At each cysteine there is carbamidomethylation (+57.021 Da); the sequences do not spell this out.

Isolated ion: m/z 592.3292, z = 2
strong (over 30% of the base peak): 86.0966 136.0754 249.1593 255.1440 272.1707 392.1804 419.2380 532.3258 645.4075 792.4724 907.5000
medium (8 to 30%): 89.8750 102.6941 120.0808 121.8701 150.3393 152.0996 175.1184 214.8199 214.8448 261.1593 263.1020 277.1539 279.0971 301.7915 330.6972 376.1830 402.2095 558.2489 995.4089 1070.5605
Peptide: LYDFLLFPR (99%)
Modified residues: none; Elemental formula: C60H86N12O13; Calculated mass: 1182.6437 Da; Precursor neutral mass: 1182.644 Da; Order taken from the database: none
Peak assignments: 86.0966 = imm L/I, 120.0808 = imm F, 136.0754 = imm Y, 175.1184 = y1, 249.1593 = a2, 255.1440 = y2-17, 261.1593 = FL internal, 263.1020 = DF internal, 272.1707 = y2, 277.1539 = b2, 279.0971 = YD internal, 376.1830 = DFL internal, 392.1804 = b3, 402.2095 = y3-17, 419.2380 = y3, 532.3258 = y4, 645.4075 = y5, 792.4724 = y6, 907.5000 = y7, 1070.5605 = y8

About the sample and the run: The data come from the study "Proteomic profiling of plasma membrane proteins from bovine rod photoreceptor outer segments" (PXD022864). Species listed for the study: Bos taurus and Mus musculus. Recorded for this sample: material: retina serial section; section number: 1. Proteolysis: trypsin. Tandem mass spectra were obtained on Q Exactive HF by means of HCD fragmentation.